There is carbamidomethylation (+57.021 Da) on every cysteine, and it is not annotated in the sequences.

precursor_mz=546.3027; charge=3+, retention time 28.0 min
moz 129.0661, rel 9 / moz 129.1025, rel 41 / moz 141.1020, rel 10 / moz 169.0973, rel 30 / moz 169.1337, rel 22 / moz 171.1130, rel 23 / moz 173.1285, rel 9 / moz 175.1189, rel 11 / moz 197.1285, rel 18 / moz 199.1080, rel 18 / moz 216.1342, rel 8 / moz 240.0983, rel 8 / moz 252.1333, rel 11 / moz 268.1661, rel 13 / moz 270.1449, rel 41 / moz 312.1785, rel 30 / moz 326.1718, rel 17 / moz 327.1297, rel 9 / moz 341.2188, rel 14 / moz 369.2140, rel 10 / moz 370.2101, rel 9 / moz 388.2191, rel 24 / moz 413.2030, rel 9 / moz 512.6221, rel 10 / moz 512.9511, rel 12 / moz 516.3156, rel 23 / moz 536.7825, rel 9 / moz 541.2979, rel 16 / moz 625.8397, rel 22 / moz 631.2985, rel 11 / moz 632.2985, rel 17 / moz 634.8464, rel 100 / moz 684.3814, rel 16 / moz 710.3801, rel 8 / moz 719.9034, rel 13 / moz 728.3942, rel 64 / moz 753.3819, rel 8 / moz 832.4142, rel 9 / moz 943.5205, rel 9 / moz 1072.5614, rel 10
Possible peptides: {"TPAVPVESKPDKPSGK": "99%"}
PTMs: none
Formula: C72H121N19O24
Monoisotopic mass: 1635.8832 Da
Protein match: Calpastatin (CAST, P20810)
Residues: 135-150
Measured neutral mass: 1635.886 Da
Order taken from the database: P5-V6, S8-K9, P10-D11, P13-K16
Ion assignments:
ion	m/z
y4	388.2191
y5	516.3156
y7	728.3942
y9	943.5205
y10	1072.5614
y10++	536.7825
y12++	634.8464
y13++	684.3814
y14++	719.9034
y15+++	512.6221
b2	199.1080
b3	270.1449
b4	369.2140
y1-H2O	129.1025
y4-H2O	370.2101
y7-H2O	710.3801
y12-H2O++	625.8397
b3-H2O	252.1333
a2	171.1130
a4	341.2188
int(PA-CO)	141.1020
int(PA)	169.0973
int(VP-CO)	169.1337
int(VP)	197.1285
int(SK)	216.1342
int(PAV)	268.1661
int(PVE)	326.1718
int(PVES)	413.2030
int(PVESK)	541.2979

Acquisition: Sample species: Homo sapiens. Fragmentation technique: HCD.